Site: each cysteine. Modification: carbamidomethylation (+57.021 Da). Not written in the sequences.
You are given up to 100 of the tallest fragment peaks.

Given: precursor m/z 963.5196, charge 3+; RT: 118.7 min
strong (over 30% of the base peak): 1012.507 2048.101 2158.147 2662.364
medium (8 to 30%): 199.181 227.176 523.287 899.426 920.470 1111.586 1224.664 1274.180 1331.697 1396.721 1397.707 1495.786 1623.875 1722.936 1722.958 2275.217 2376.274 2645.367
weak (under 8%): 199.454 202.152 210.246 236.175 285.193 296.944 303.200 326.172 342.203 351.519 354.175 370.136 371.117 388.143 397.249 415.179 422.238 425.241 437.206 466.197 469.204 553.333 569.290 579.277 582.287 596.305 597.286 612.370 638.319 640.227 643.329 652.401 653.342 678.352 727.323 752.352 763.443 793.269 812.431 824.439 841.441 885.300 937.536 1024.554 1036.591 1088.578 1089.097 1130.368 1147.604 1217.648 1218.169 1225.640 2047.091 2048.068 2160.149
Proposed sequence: ILDNGTVQPLDVKVGDIVIFNDGYGVK
ID confidence: very high
Other contenders: nothing close
Molecular formula: C131H210N32O41 | Theoretical neutral mass: 2887.5331 Da | Mass error: +1.3 ppm | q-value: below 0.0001 | Protein: Co-chaperonin GroES (groES, P0A1D5) | Protein positions: 48-74 | Organism: Salmonella typhimurium | Measured neutral mass: 2887.537 Da | Order taken from the database: N4-G5, P9-D11, G15-D16, G23-Y24, G25-K27
Matched peaks: 2048.101 is y19, 2158.147 is y20-18, 2662.364 is y25, 1012.507 is y9, 1396.721 is y13, 899.426 is y8, 1495.786 is y14, 2275.217 is y21, 1111.586 is y10, 199.181 is a2, 1331.697 is y25^2+, 523.287 is y5, 2645.367 is y25-17, 2376.274 is y22, 1722.936 is y16, 1224.664 is y11, 1623.875 is y15, 920.470 is b9-18, 227.176 is b2, 1274.180 is y24^2+, 752.352 is y7, 824.439 is b16-17^2+, 342.203 is b3, 553.333 is internal-PLDVK, 326.172 is internal-PLD, 652.401 is internal-PLDVKV, 596.305 is b6-18, 425.241 is internal-PLDV, 841.441 is b8, 812.431 is y15^2+, 1024.554 is y19^2+, 638.319 is y6, 597.286 is b6-17, 1088.578 is y20^2+, 285.193 is y3-18, 303.200 is y3, 388.143 is internal-DNGT

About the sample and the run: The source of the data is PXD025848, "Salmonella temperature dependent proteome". Sample from Salmonella enterica subsp. enterica serovar Typhimurium str. 14028S. Experimental condition: strain: 14028s (NCTC 12023); genotype: wild type; material: whole cell lysate; treatment: growth temperature 20 °C; medium: LB medium. Digestion protease: trypsin. Tandem mass spectra were obtained on Q Exactive.